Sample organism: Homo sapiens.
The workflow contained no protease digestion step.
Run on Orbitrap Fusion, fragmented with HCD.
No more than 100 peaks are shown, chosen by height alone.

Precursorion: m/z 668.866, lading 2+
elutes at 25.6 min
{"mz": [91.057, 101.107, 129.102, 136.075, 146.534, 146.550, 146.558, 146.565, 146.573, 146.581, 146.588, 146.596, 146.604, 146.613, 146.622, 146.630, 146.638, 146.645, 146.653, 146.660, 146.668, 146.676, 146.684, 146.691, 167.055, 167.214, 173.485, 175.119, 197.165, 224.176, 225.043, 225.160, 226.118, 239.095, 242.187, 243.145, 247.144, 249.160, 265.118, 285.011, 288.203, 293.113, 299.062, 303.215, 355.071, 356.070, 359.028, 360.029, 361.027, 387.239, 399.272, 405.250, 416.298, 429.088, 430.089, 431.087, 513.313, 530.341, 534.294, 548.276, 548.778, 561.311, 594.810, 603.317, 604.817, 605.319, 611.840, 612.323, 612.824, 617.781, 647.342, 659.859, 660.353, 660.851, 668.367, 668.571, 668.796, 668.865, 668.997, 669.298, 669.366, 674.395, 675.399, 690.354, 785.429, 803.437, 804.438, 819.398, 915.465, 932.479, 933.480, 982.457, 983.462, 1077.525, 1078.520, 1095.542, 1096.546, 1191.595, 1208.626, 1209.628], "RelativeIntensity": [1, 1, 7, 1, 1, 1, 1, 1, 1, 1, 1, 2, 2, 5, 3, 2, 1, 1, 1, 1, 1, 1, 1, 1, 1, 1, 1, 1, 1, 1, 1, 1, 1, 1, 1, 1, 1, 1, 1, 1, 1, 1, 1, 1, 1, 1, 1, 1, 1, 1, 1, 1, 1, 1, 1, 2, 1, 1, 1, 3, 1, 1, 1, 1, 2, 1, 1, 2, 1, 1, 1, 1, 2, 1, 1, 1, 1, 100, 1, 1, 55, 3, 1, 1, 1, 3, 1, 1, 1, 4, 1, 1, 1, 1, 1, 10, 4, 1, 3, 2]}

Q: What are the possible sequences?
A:
1) KLYEEGSNKRL, 0.99

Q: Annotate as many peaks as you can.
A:
  288.203 y2 +RL
  416.298 y3 +K
  530.341 y4 +N
  674.395 y6 +GS
  803.437 y7 +E
  932.479 y8 +E
  1095.542 y9 +Y
  548.276 y9^2+
  1208.626 y10 +L
  604.817 y10^2+
  242.187 b2 +KL
  405.250 b3 +Y
  534.294 b4 +E
  603.317 b10^2+
  399.272 y3-NH3
  513.313 y4-NH3
  785.429 y7-H2O
  1077.525 y9-H2O
  1078.520 y9-NH3
  1191.595 y10-NH3
  224.176 b2-H2O
  225.160 b2-NH3
  387.239 b3-H2O
  594.810 b10-NH3^2+
  101.107 a1
  659.859 prec-H2O^2+
  660.353 prec-NH3^2+
  668.865 prec^2+
  243.145 NK internal
  265.118 YE-CO internal
  293.113 YE internal
  136.075 Y immonium
  548.778 y9^2+ 13C
  605.319 y10^2+ 13C
  660.851 prec-NH3^2+ 13C
  669.366 prec^2+ 13C
  675.399 y6 13C
  804.438 y7 13C
  933.480 y8 13C
  1096.546 y9 13C
  1209.628 y10 13C

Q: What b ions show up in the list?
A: b2, b3, b4 and b10.

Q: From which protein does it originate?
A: Proteasome subunit alpha type-3 (PSMA3, P25788), residues 57 to 67.

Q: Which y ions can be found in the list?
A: y2, y3, y4, y6, y7, y8, y9 and y10.

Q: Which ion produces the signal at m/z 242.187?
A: The peak at m/z 242.187 is assigned to b2, which represents the first 2 residues (KL), charge 1+.